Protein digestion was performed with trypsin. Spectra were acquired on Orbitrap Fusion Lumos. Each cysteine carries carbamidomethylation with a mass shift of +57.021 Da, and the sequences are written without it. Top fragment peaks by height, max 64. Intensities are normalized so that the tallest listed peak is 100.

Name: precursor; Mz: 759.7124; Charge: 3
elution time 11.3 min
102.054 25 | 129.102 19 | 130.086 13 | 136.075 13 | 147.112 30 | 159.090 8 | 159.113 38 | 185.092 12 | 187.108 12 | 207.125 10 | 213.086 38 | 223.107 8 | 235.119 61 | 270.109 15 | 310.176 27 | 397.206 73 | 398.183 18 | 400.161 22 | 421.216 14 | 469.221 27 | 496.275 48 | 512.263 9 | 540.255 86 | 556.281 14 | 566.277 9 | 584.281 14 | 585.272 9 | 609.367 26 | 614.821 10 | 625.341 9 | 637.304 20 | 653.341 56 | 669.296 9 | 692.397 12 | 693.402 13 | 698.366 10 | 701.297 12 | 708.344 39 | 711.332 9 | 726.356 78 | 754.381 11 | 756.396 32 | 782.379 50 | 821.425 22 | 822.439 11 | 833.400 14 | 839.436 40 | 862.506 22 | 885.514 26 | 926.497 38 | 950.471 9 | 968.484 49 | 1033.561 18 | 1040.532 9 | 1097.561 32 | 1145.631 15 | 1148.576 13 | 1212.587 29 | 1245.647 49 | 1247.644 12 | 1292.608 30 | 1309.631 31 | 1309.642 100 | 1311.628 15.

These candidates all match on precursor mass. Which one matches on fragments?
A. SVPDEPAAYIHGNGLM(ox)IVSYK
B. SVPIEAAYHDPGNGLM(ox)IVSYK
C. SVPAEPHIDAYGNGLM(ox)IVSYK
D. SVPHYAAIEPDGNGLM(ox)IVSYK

D, namely SVPHYAAIEPDGNGLM(ox)IVSYK. Per candidate, the matched b and y ions number 10 for A, 12 for B, 10 for C and 17 for D.

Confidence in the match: almost certain
Fragment annotation: 102.054 is imm E | 129.102 is y1-18 | 130.086 is y1-17 | 136.075 is imm Y | 147.112 is y1 | 159.113 is a2 | 185.092 is internal PD-28 | 187.108 is b2 | 207.125 is internal PH-28 | 213.086 is internal PD | 235.119 is internal PH | 270.109 is internal PDG | 310.176 is y2 | 397.206 is y3 | 398.183 is internal PHY | 421.216 is b4 | 469.221 is internal PHYA | 496.275 is y4 | 512.263 is y9-17(2+) | 540.255 is internal PHYAA | 566.277 is b5-18 | 584.281 is b5 | 609.367 is y5 | 637.304 is b6-18 | 653.341 is internal PHYAAI | 692.397 is y6-64 | 708.344 is b7-18 | 711.332 is y13-17(2+) | 726.356 is b7 | 756.396 is y6 | 821.425 is b8-18 | 839.436 is b8 | 862.506 is y8-64 | 926.497 is y8 | 950.471 is b9-18 | 968.484 is b9 | 1033.561 is y10-64 | 1040.532 is y9 | 1097.561 is y10 | 1212.587 is y11 | 1245.647 is y12-64 | 1292.608 is y12-17 | 1309.642 is y12